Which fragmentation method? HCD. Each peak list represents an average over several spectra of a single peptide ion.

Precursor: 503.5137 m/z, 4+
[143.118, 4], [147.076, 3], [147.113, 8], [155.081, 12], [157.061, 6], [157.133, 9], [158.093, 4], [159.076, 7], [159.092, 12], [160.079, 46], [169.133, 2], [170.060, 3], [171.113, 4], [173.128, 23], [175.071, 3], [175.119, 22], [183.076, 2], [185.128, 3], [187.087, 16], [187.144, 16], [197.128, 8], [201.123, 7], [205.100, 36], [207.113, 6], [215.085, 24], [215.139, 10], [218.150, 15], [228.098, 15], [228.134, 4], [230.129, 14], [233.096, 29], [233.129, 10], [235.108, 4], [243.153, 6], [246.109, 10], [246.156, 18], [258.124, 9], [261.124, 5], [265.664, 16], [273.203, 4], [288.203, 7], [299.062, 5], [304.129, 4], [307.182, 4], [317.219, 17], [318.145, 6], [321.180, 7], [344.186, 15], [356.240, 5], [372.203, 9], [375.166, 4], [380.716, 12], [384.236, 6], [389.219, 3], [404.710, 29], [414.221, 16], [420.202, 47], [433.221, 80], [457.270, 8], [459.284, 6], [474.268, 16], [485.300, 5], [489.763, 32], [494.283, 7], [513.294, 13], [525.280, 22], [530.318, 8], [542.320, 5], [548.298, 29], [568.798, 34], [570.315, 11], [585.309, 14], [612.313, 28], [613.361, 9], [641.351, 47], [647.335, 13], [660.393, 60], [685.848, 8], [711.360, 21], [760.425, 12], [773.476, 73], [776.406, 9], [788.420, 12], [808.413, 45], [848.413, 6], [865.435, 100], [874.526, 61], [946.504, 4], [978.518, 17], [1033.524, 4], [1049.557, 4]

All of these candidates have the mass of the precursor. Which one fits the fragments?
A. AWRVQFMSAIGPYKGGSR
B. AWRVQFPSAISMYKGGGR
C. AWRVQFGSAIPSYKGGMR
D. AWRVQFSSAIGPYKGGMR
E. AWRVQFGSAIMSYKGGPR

Answer D: AWRVQFSSAIGPYKGGMR. A count of matched b and y ions gives 11 for A, 12 for B, 14 for C, 24 for D and 11 for E.

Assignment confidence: 0.99
What each peak is: IG-CO internal (143.12), SS-CO internal (147.08), GP internal (155.08), SS-H2O internal (157.06), AI-CO internal (157.13), y1-NH3 (158.09), SA internal (159.08), Imm-W (159.09), IG internal (171.11), SS internal (175.07), y1 (175.12), AI internal (185.13), FS-CO internal (207.11), SSA-H2O internal (228.10), VQ internal (228.13), a2 (230.13), PY-CO internal (233.13), FS internal (235.11), SSA internal (246.11), b2 (258.12), PY internal (261.12), GPY internal (318.15), b5++ (321.18), RVQ internal (384.24), PYK internal (389.22), y7++ (404.71), b3 (414.22), y4 (420.20), y8++ (433.22), a4 (485.30), y9++ (489.76), b4 (513.29), y10++ (525.28), y5 (548.30), y11++ (568.80), WRVQ internal (570.32), y16+++ (585.31), y12++ (612.31), a5 (613.36), b5 (641.35), y17+++ (647.34), y13++ (685.85), y6 (711.36), a6 (760.43), b6 (788.42), y7 (808.41), y8-NH3 (848.41), y8 (865.44), y9 (978.52), b9 (1033.52), y10 (1049.56)